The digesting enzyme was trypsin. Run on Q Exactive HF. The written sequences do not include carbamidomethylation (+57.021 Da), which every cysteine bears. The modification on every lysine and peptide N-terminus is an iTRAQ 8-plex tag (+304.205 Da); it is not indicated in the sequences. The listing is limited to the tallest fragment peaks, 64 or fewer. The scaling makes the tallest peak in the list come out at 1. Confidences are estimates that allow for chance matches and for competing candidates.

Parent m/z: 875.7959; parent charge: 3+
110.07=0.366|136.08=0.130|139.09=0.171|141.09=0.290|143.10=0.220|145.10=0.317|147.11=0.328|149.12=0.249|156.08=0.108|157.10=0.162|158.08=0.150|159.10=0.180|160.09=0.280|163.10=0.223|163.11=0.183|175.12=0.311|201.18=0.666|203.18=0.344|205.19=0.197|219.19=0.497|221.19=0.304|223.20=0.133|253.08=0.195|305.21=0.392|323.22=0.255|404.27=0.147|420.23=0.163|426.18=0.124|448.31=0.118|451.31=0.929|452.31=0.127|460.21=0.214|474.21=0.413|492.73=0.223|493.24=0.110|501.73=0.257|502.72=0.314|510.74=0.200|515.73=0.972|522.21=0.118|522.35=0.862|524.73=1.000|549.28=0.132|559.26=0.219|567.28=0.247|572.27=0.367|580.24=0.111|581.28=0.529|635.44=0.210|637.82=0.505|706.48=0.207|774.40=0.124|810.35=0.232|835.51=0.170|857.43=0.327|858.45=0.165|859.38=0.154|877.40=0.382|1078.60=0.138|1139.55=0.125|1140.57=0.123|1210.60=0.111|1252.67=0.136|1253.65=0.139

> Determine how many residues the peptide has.
Length: 20 residues.

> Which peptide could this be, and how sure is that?
DM[Oxidation]GADHTILVSSGDAEAIAK
Chance of being right: 0.99

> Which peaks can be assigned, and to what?
y_1+	451.31
y_2+	522.35
y_3+	635.44
y_4+	706.48
y_5+	835.51
y_8+	1078.60
y_10+	1252.67
b_1+	420.23
b_2+	567.28
b_5+	810.35
b_6++	474.21
b_7++	524.73
b_8++	581.28
b_9++	637.82
b_12++	774.40
b_7-H2O++	515.73
b_8-H2O++	572.27
immonium H	110.07

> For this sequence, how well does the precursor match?
The expected m/z is 875.7932, making the error +3.1 ppm.